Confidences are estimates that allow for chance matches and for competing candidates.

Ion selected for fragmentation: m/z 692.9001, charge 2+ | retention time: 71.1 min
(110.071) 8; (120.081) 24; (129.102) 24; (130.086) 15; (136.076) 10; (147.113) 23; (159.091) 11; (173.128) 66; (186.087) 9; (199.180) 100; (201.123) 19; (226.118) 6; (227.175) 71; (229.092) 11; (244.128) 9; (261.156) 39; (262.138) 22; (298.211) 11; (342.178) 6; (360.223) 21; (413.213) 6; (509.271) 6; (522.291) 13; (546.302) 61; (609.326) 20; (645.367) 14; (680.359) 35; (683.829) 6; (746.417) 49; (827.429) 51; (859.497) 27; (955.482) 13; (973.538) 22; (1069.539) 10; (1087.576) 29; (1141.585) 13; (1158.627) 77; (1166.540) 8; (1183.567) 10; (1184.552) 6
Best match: ILANNLTVWVNK
Confidence: 0.99
Mods: none
Theoretical neutral mass: 1383.7874 Da
Mass error: -1.3 ppm
Intensity explained: 67%
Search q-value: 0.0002
From protein: FI06002p (Rcd7, Q9VW08)
Order not shown by the fragments: none
Peak labels:
(110.071) 8 "unknown"; (120.081) 24 "unknown"; (129.102) 24 "y1-H2O"; (130.086) 15 "y1-NH3"; (136.076) 10 "unknown"; (147.113) 23 "y1"; (159.091) 11 "W immonium"; (173.128) 66 "unknown"; (186.087) 9 "internal AN"; (199.180) 100 "a2"; (201.123) 19 "unknown"; (226.118) 6 "unknown"; (227.175) 71 "b2"; (229.092) 11 "internal NN"; (244.128) 9 "y2-NH3"; (261.156) 39 "y2"; (262.138) 22 "unknown"; (298.211) 11 "b3"; (342.178) 6 "internal NNL"; (360.223) 21 "y3"; (413.213) 6 "internal LANN"; (509.271) 6 "b5-NH3"; (522.291) 13 "unknown"; (546.302) 61 "y4"; (609.326) 20 "unknown"; (645.367) 14 "y5"; (680.359) 35 "unknown"; (683.829) 6 "unknown"; (746.417) 49 "y6"; (827.429) 51 "unknown"; (859.497) 27 "y7"; (955.482) 13 "unknown"; (973.538) 22 "y8"; (1069.539) 10 "unknown"; (1087.576) 29 "y9"; (1141.585) 13 "y10-NH3"; (1158.627) 77 "y10"; (1166.540) 8 "unknown"; (1183.567) 10 "unknown"; (1184.552) 6 "unknown"
Looks chimeric with: SLNNQFASFIDK (2+), giving b2 201.123, y2 262.138, y4 522.291, y5 609.326, y6 680.359, y7 827.429, y8 955.482, y10 1183.567

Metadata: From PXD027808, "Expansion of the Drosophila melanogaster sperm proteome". Sample species: Drosophila melanogaster. Sample details: strain: w1118; material: sperm from seminal vesicles; time: 7 days old; medium: cornmeal medium. Protease: trypsin. Instrument used: Q Exactive.